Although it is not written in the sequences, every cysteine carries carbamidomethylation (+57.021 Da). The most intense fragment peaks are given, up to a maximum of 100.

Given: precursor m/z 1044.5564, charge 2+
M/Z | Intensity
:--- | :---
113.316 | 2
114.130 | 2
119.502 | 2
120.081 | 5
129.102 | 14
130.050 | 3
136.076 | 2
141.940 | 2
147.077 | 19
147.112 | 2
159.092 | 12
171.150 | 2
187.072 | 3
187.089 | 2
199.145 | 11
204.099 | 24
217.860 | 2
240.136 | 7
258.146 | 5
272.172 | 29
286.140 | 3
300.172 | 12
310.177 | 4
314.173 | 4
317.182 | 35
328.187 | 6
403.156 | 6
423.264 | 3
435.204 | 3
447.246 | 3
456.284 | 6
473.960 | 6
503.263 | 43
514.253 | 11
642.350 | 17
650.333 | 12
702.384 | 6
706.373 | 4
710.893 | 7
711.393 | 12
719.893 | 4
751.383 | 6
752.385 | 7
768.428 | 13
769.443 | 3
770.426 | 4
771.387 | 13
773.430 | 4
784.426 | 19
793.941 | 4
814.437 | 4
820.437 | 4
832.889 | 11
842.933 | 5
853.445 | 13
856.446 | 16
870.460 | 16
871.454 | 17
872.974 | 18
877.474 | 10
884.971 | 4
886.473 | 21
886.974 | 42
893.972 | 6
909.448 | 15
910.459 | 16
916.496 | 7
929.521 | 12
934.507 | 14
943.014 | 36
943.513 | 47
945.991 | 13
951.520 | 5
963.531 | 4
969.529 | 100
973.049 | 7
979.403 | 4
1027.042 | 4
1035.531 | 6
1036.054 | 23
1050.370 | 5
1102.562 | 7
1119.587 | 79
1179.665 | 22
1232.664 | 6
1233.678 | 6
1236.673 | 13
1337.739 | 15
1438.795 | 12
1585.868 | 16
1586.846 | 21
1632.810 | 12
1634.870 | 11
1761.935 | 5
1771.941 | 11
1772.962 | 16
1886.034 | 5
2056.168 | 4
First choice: VVEKPSTDLPLGTTFWLGQ
Chance of being right: 0.99
Calculated monoisotopic mass: 2087.0939 Da
Intensity explained: 67%
Cleavages seen: 13 of 18
Protein's organism: Homo sapiens
Observed mass: 2087.098 Da
Order taken from the database: P5-D8, P10-L11
Peak annotations: {"b9": 969.529, "y10": 1119.587, "b17(2+) M+1": 943.513, "y4": 503.263, "b16(2+) M+1": 886.974, "b17(2+)": 943.014, "y3": 317.182, "y2": 204.099, "parent-17(2+)": 1036.054, "b11": 1179.665, "b16(2+)": 886.473, "b15-18(2+)": 784.426, "y1": 147.077, "b15": 1585.868, "y8 M+1": 910.459, "b8": 856.446, "b13": 1337.739, "y8": 909.448, "b17-17(2+)": 934.507, "b12": 1236.673, "b14": 1438.795, "internal-WL": 300.172, "y5": 650.333, "imm(W)": 159.092, "b14-17(2+)": 711.393, "b2": 199.145, "b16": 1771.941, "internal-PSTDL": 514.253, "b16-18(2+)": 877.474, "internal-EK-18": 240.136, "y10-17": 1102.562, "b14-18(2+)": 710.893, "b4": 456.284, "y6": 751.383, "y11 M+1": 1233.678, "b3": 328.187, "y11": 1232.664, "internal-EK": 258.146, "b9-18": 951.520, "imm(F)": 120.081, "b14(2+)": 719.893, "b3-18": 310.177, "internal-TFW": 435.204, "y2-17": 187.072, "y1-17": 130.050, "internal-PST": 286.140, "a2": 171.150}

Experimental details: The sample derives from Homo sapiens. The spectra were recorded with HCD fragmentation.